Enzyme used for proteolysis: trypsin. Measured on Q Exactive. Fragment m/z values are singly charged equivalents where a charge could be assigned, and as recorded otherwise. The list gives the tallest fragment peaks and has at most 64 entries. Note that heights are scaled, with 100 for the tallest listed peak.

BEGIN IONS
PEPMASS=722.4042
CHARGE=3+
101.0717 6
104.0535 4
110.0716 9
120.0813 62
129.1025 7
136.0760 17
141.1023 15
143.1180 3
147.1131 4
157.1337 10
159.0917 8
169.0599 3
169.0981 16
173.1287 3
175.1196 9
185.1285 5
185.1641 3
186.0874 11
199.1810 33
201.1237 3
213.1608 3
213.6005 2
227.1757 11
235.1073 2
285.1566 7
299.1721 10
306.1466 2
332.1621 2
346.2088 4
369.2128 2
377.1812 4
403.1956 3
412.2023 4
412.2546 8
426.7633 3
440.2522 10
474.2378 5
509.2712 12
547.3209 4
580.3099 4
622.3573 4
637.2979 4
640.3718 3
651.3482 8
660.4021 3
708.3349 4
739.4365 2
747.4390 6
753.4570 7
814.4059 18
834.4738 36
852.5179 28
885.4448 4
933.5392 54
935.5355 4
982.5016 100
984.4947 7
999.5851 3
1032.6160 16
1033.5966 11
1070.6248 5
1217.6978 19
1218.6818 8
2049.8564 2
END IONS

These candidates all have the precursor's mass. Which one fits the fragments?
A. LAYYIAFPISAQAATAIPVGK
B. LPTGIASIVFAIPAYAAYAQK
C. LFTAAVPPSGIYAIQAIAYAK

Select B (LPTGIASIVFAIPAYAAYAQK).

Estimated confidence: 0.98
Marked peaks: y1 147.11, y3 346.21, y4 509.27, y5 580.31, y6 651.35, y7 814.41, y8 885.44, y9 982.50, b4 369.21, b7 640.37, b8 753.46, b9 852.52, b10 999.59, b11 1070.62, y1-H2O 129.10, b7-H2O 622.36, PA-CO internal 141.10, IA-CO internal 157.13, PA internal 169.10, SI-CO internal 173.13, IA internal 185.13, IV-CO internal 185.16, SI internal 201.12, IV internal 213.16, AY internal 235.11, AYA internal 306.15, PAY internal 332.16, AYAA internal 377.18, PAYA internal 403.20, PTGIA internal 440.25, PAYAA internal 474.24, PAYAAY internal 637.30, Q immonium 101.07, F immonium 120.08, Y immonium 136.08